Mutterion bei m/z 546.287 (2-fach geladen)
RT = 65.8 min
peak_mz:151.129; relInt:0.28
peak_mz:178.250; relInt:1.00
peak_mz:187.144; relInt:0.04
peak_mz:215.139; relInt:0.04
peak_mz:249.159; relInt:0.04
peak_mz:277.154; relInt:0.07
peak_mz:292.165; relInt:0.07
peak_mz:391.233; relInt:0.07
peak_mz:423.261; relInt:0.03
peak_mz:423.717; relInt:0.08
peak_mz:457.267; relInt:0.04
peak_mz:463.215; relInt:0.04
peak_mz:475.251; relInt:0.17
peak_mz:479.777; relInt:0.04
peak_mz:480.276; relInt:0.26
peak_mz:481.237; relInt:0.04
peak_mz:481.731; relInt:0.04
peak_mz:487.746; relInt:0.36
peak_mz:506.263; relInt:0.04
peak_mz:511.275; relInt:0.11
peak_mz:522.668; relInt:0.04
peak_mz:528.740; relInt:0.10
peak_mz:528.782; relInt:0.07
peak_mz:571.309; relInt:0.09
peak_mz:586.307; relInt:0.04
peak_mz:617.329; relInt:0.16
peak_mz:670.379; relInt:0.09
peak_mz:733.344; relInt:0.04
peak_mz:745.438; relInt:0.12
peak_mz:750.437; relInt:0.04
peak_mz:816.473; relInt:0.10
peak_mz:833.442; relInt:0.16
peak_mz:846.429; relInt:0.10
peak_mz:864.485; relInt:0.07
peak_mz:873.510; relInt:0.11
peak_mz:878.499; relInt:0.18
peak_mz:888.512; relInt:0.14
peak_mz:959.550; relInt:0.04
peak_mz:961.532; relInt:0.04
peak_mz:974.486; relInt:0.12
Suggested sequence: TLIEEM[Oxidation]LQV (probable, 90%)
Formula: C47H82N10O17S | Theoretical neutral mass: 1090.5580 Da | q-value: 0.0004 | Protein match: E3 ubiquitin-protein ligase UBR1 (UBR1, Q8IWV7) | Location: 738-746 | Organism: Homo sapiens | Order not fixed by the main ion series: T1-L2, I3-E4
Explained peaks: b8 (974.486); b7 (846.429); y5-CH4SO (571.309); b4 (457.267); b6 (733.344); b2 (215.139); a2 (187.144); y4 (506.263); b5 (586.307)

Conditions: Sample from Homo sapiens. Recorded for this sample: strain: JY cell line. No enzymatic digestion preceded the measurement of these peptides. Dissociation method: CID.